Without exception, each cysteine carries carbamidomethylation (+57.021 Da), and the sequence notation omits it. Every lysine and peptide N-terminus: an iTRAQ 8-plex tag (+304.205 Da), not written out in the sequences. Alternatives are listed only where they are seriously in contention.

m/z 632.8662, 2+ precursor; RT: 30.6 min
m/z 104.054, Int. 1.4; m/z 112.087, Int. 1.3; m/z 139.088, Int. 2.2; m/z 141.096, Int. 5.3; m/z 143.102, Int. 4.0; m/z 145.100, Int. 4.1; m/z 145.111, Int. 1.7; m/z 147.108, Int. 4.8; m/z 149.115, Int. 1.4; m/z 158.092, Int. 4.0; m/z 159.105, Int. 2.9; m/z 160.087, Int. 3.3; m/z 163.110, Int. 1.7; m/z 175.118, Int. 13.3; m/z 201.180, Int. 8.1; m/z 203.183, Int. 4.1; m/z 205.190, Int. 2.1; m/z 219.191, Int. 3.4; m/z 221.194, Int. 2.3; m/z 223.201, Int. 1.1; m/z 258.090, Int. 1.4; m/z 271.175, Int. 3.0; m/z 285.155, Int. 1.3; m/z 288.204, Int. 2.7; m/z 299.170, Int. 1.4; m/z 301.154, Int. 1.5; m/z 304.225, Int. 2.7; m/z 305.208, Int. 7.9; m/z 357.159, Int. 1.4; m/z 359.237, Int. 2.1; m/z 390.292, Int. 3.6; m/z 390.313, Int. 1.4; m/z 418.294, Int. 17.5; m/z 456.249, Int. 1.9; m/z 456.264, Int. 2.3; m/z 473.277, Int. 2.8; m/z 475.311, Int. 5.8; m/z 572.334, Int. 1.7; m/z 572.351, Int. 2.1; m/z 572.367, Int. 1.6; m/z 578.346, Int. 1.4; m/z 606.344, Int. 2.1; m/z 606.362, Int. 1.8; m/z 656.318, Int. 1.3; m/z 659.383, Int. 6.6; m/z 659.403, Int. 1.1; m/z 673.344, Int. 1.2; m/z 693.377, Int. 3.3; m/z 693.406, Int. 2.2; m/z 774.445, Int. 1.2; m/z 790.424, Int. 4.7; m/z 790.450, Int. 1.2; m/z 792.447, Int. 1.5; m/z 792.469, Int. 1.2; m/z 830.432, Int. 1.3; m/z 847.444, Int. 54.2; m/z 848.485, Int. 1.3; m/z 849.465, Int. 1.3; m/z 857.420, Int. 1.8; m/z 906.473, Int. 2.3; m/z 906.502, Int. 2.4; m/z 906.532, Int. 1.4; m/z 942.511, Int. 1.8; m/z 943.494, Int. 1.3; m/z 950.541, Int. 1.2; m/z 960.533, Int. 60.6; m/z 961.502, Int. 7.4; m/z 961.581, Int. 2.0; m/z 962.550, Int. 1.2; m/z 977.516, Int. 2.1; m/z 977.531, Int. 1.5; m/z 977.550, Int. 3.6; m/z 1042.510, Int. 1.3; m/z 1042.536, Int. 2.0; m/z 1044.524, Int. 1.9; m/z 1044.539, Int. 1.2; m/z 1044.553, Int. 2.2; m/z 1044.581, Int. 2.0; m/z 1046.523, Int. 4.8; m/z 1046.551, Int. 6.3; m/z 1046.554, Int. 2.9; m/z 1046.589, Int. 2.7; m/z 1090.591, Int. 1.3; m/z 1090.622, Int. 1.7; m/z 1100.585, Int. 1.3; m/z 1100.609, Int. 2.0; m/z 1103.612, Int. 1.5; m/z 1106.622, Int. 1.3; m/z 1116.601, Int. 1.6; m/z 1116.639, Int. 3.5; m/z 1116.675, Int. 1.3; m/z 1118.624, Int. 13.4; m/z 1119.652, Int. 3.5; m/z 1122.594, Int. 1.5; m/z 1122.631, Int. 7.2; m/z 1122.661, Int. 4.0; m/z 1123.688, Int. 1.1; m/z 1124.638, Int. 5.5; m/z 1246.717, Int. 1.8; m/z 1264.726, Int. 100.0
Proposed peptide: IGMSVNALR - almost certain, 99%
Modifications: only the fixed ones
Theoretical neutral mass: 1263.7276 Da
Precursor mass error: -7.7 ppm
Source protein: Transcription elongation factor A protein 1 (Tcea1, P10711)
Taxon: Mus musculus
Measured neutral mass: 1263.718 Da
Order not fixed by the main ion series: none
Peak identities: 104.054: immonium M, 112.087: immonium R-NH3, 158.092: y1-NH3, 175.118: y1, 271.175: y2-NH3, 285.155: internal-VNA, 288.204: y2, 299.170: internal-NAL, 359.237: y3, 418.294: b1, 456.249: y4-NH3, 473.277: y4, 475.311: b2, 572.351: y5, 606.362: b3, 659.383: y6, 774.445: b5-H2O, 790.424: y7, 792.469: b5, 830.432: y8-NH3, 847.444: y8, 906.502: b6, 977.531: b7, 1090.622: b8, 1264.726: precursor

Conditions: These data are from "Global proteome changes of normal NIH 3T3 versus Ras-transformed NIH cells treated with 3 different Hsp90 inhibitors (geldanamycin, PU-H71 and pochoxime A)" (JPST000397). Organism(s): Mus musculus. Sample conditions: material: cultured fibroblast cells; time: 24 h treatment; medium: DMEM with 10% fetal bovine serum; mixed in run: normal NIH-3T3 and Ras-transformed NIH-3T3 cells treated with vehicle (DMSO), geldanamycin, PU-H71 or pochoxime A. The digest was prepared with trypsin. Which instrument? TripleTOF 5600.